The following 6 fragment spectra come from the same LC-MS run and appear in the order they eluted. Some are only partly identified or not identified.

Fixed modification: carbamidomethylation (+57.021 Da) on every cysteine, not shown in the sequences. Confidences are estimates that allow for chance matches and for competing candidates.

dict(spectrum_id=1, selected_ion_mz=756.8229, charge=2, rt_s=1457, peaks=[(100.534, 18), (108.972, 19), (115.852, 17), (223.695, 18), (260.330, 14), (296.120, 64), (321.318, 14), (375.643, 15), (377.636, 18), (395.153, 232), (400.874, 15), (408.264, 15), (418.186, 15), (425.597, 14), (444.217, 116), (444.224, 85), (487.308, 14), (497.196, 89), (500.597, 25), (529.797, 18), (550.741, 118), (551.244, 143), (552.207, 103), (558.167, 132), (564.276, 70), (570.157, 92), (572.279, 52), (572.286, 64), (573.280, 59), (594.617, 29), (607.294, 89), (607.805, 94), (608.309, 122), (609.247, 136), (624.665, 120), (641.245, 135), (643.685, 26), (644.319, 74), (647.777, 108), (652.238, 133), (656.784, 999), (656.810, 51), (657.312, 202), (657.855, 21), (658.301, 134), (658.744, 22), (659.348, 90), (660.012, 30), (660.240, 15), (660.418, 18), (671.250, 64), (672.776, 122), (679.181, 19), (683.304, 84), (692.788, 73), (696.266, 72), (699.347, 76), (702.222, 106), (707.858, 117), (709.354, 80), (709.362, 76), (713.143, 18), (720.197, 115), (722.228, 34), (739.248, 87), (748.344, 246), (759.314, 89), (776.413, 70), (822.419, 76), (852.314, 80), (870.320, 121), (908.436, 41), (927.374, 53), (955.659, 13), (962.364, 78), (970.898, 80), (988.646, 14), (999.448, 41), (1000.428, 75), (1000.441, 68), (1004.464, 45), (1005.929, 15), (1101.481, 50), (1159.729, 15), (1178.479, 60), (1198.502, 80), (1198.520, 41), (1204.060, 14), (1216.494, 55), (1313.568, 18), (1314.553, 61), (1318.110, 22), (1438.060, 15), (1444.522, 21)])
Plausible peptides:
#1 EAPDTY(ph)LAQGPDR - almost certain
Formula: C61H94N17O26P
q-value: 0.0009
Precursor neutral mass: 1511.631 Da
Residues whose order the peaks leave open: E1-A2, P3-D4, Y6-L7, G10-R13
Marked peaks: 444.217 = y4; 572.279 = y5; 999.448 = y8; 550.741 = y9++; 656.784 = y11++; 870.320 = b7; 647.777 = y11-H2O++; 683.304 = y12-H2O++; 395.153 = b4-H2O; 739.248 = b6-H2O; 852.314 = b7-H2O; 551.244 = y9++ M+1

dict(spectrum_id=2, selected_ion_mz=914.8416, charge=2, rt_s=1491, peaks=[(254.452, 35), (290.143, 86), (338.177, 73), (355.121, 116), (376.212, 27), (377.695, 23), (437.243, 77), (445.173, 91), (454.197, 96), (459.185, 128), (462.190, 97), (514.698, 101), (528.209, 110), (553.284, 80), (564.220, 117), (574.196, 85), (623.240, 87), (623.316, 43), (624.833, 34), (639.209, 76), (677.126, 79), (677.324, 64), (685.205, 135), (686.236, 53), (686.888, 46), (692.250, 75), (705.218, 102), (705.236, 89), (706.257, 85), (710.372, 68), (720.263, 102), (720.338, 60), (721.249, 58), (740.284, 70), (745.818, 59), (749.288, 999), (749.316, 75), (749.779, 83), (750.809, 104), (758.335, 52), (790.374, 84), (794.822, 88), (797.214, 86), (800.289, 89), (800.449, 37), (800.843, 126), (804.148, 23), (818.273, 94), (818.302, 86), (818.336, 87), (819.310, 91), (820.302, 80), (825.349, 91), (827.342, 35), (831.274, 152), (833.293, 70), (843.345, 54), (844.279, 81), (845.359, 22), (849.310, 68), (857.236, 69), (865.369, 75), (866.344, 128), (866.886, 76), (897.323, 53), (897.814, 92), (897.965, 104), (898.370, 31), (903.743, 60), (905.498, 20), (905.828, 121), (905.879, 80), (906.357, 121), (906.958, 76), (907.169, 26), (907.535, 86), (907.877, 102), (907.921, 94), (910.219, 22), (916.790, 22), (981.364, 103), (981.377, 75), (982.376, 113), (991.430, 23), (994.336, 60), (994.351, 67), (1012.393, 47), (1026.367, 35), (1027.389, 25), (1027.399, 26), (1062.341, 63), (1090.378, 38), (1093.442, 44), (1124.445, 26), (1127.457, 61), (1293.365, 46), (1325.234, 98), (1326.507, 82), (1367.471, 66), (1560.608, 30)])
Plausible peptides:
#1 QMDESEQYLY(ph)GDDR - highly likely
Formula: C72H106N19O33PS
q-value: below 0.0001
Precursor neutral mass: 1827.669 Da
Residues whose order the peaks leave open: Q1-Q7, G11-D12, D13-R14
Marked peaks: 290.143 = y2; 462.190 = y4; 705.218 = y5; 818.302 = y6; 981.364 = y7; 1124.445 = b9; 1367.471 = b10; 800.289 = y6-H2O; 831.274 = b7-NH3; 994.336 = b8-NH3; 905.828 = prec-H2O++; 819.310 = y6 M+1; 982.376 = y7 M+1

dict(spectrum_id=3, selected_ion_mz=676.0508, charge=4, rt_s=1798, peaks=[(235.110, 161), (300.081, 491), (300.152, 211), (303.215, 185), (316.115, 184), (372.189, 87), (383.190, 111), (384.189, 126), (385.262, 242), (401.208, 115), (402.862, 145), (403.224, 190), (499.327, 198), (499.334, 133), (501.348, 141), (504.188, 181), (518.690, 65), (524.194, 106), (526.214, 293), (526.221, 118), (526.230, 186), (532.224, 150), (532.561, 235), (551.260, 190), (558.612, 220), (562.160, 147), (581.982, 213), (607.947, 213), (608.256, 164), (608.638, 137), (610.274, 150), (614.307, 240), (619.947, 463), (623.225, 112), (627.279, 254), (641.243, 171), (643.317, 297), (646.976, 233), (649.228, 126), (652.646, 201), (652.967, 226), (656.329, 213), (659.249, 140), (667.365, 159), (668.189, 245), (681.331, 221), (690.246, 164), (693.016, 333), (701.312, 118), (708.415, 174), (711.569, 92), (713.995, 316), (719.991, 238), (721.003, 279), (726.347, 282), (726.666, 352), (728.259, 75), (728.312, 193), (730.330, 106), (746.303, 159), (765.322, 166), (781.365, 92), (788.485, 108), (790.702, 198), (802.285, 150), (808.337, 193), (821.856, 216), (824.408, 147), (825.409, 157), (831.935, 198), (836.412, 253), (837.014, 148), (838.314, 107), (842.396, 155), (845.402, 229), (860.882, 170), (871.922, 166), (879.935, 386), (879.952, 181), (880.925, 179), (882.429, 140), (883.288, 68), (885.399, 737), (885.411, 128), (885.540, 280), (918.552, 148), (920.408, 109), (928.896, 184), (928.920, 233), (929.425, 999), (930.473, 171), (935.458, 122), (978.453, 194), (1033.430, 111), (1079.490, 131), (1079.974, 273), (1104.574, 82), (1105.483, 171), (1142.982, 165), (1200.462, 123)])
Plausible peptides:
#1 EDALDDSVSSSSVHAS(ph)PLASS(ph)PVRK - about even
#2 EDALDDSVSSSSVHAS(ph)PLAS(ph)SPVRK - less likely
Localization is not certain.
Precursor neutral mass: 2700.174 Da
Marked peaks for the first candidate: 303.215 = y2; 499.334 = y4; 824.408 = y7; 885.399 = y16++; 928.920 = y17++; 978.453 = y18++; 652.646 = y18+++; 1079.490 = y20++; 719.991 = y20+++; 316.115 = b3; 659.249 = b6; 385.262 = y3-NH3; 656.329 = y12-H3PO4++; 836.412 = y16-H3PO4++; 879.935 = y17-H3PO4++; 920.408 = y17-NH3++; 526.214 = b5-H2O; 641.243 = b6-H2O

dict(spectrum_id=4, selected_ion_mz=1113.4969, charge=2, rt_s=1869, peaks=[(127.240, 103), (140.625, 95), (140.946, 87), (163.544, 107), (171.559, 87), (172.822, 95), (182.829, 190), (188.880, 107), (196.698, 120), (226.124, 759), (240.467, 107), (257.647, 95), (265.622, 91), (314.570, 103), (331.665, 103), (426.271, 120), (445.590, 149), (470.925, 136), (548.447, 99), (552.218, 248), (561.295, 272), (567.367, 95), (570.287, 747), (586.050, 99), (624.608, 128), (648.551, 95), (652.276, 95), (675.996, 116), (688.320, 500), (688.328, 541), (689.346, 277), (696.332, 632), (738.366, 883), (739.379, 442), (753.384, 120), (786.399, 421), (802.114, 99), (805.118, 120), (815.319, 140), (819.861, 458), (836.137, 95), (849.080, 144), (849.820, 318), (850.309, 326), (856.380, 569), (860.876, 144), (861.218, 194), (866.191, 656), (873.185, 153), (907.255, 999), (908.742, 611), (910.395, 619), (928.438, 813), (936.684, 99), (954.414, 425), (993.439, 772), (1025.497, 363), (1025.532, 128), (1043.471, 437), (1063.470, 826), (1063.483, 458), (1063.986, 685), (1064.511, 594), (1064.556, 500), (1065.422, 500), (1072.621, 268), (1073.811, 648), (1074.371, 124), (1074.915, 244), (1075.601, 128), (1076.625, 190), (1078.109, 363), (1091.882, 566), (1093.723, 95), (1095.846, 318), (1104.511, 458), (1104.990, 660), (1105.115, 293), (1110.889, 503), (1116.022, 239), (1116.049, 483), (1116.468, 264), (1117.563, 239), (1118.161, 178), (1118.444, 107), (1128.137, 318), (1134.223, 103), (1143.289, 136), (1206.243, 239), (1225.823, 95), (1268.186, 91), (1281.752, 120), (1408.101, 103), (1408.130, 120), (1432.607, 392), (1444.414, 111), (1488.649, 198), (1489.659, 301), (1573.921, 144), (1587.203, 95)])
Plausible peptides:
#1 LEEPTPAPSTSY(ph)SPQADSLR - more likely than not
#2 LEEPTPAPSTSYS(ph)PQADSLR - less likely
Localization is not certain.
Precursor neutral mass: 2224.979 Da
Marked peaks for the first candidate: 561.295 = y5; 689.346 = y6; 786.399 = y7; 1116.468 = y9; 1488.649 = y13; 570.287 = b5; 738.366 = b7; 819.861 = y15-H2O++; 1064.511 = prec-H3PO4++; 1104.511 = prec-H2O++; 1104.990 = prec-NH3++; 1489.659 = y13 M+1

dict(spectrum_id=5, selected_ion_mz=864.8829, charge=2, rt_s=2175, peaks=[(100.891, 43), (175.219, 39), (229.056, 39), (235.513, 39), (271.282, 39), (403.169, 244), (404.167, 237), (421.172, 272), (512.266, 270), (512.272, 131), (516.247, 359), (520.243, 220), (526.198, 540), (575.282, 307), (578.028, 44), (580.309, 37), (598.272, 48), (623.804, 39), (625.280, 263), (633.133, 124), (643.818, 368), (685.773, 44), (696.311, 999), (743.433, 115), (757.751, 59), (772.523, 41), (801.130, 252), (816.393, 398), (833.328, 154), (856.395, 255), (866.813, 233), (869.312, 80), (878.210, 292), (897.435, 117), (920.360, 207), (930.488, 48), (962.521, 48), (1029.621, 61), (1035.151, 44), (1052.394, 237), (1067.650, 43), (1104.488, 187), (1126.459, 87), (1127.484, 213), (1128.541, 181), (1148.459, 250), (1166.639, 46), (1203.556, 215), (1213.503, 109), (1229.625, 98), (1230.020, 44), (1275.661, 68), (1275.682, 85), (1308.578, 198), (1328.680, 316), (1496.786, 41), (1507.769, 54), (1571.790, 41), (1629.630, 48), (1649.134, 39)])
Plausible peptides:
#1 CELLSDDSLAVSS(ph)PR - highly likely
#2 CELLSDDSLAVS(ph)SPR - less likely
Localization is not certain.
Formula: C67H114N19O30PS
Precursor neutral mass: 1727.751 Da
Residues whose order the peaks leave open: C1-L3, S12-R15
Marked peaks for the first candidate: 526.198 = y4; 625.280 = y5; 696.311 = y6; 1126.459 = y10; 1213.503 = y11; 403.169 = b3; 516.247 = b4; 833.328 = b7; 920.360 = b8; 1104.488 = b10; 1203.556 = b11; 1308.578 = y12-H2O

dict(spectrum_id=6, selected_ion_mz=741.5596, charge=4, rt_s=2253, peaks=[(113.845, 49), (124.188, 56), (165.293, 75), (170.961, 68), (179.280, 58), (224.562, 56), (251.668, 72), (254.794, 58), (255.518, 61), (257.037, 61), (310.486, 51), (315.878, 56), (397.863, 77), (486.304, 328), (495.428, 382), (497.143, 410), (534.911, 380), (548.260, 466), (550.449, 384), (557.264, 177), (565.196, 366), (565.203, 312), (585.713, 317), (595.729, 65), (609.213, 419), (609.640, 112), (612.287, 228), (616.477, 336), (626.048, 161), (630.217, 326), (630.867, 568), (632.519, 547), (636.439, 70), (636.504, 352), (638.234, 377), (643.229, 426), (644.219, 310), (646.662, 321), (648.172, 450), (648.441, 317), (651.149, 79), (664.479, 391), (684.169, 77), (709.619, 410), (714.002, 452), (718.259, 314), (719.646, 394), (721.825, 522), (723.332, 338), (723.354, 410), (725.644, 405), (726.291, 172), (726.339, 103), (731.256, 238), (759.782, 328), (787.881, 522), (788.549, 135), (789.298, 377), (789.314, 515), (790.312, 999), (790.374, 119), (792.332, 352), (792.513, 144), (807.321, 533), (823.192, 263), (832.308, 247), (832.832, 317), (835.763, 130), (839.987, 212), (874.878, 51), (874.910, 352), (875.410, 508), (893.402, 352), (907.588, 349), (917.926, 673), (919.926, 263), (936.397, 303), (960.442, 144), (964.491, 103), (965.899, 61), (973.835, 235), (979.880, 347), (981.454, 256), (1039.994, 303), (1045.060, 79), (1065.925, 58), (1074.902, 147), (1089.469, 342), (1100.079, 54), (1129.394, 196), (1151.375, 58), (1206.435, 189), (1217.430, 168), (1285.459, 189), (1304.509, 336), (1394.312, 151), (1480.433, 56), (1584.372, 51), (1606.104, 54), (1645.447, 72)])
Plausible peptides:
#1 ASHHIY(ph)PY(ph)SSSQDDEEWLRPVMR - about even
Precursor neutral mass: 2962.209 Da
Marked peaks: 723.354 = y11++; 917.926 = y15++; 612.287 = y15+++; 725.644 = y17+++; 789.314 = b6; 1129.394 = b8; 565.196 = b8++; 759.782 = b12++; 1285.459 = b10-H2O; 643.229 = b10-H2O++

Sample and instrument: The sample was obtained from Homo sapiens. Experimental condition: strain: HEK293T; material: cell lysate; extract: TiO2 phosphopeptide enrichment. The digest was prepared with trypsin.